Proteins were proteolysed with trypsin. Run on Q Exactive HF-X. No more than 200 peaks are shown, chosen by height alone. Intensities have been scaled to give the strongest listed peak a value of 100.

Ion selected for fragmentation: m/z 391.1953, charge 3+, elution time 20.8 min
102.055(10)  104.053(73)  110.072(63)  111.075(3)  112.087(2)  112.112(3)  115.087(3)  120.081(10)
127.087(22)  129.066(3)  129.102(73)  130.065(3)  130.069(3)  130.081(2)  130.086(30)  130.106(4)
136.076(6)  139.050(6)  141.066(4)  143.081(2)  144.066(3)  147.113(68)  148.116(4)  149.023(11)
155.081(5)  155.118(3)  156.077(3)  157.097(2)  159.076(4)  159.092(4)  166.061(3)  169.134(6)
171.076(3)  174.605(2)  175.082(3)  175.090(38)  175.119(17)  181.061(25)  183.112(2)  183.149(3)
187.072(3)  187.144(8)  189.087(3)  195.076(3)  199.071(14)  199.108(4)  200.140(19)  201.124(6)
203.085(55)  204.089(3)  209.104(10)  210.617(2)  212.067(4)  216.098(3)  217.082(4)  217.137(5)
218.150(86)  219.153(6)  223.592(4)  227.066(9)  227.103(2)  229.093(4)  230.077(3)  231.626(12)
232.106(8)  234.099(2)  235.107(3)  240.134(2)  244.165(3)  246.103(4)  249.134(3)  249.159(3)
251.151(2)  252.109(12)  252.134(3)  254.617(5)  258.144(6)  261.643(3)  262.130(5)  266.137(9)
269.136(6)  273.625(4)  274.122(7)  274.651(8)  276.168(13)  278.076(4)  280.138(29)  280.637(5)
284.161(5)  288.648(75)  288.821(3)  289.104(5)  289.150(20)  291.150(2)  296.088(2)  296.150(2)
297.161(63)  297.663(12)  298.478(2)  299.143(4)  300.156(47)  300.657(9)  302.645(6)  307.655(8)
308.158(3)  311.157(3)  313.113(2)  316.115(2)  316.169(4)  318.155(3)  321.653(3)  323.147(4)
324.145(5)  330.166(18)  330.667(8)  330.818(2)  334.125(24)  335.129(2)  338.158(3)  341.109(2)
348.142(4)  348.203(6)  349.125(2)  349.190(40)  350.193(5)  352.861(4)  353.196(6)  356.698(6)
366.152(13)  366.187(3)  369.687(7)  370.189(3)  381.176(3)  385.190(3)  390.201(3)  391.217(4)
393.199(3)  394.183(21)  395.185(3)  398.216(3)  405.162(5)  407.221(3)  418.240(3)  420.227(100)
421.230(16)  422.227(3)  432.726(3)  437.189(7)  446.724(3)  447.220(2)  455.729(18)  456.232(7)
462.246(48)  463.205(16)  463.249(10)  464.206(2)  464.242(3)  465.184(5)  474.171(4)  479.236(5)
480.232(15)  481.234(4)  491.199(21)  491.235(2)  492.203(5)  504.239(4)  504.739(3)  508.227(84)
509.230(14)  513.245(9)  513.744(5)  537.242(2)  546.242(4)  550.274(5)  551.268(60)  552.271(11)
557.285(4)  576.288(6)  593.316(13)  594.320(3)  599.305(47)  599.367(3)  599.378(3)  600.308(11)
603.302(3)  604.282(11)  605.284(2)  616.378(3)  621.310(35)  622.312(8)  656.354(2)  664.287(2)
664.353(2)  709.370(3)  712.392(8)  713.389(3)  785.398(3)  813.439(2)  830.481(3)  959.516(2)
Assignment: AAHNNLMAMAK
Conf.: confident
Next best: none
Precursor error: +0.2 ppm
Intensity explained: 55%
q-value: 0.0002
Neutral mass: 1170.564 Da
Residues whose order the peaks leave open: none
Assigned peaks: 147.11 [y1]; 218.15 [y2]; 349.19 [y3]; 420.23 [y4]; 210.62 [y4²⁺]; 551.27 [y5]; 664.35 [y6]; 446.72 [y8²⁺]; 143.08 [b2]; 280.14 [b3]; 394.18 [b4]; 508.23 [b5]; 254.62 [b5²⁺]; 621.31 [b6]; 311.16 [b6²⁺]; 129.10 [y1-H2O]; 130.09 [y1-NH3]; 200.14 [y2-H2O]; 201.12 [y2-NH3]; 262.13 [b3-H2O]; 491.20 [b5-NH3]; 246.10 [b5-NH3²⁺]; 603.30 [b6-H2O]; 604.28 [b6-NH3]; 302.65 [b6-NH3²⁺]; 115.09 [a2]; 366.19 [a4]; 480.23 [a5]; 593.32 [a6]; 385.19 [prec-H2O³⁺]; 175.09 [int MA-CO]; 203.09 [int MA]; 209.10 [int AH]; 229.09 [int NN]; 252.11 [int HN]; 274.12 [int AMA]; 316.17 [int LMA]; 323.15 [int AHN]; 334.13 [int MAM]; 366.15 [int HNN]; 405.16 [int MAMA]; 437.19 [int AHNN]; 479.24 [int HNNL]; 104.05 [immonium M]; 110.07 [immonium H]; 111.08 [immonium H 13C]; 148.12 [y1 13C]; 204.09 [int MA 13C]; 219.15 [y2 13C]; 335.13 [int MAM 13C]; 350.19 [y3 13C]; 395.19 [b4 13C]; 421.23 [y4 13C]; 481.23 [a5 13C]; 492.20 [b5-NH3 13C]; 509.23 [b5 13C]; 552.27 [y5 13C]; 594.32 [a6 13C]; 605.28 [b6-NH3 13C]; 622.31 [b6 13C]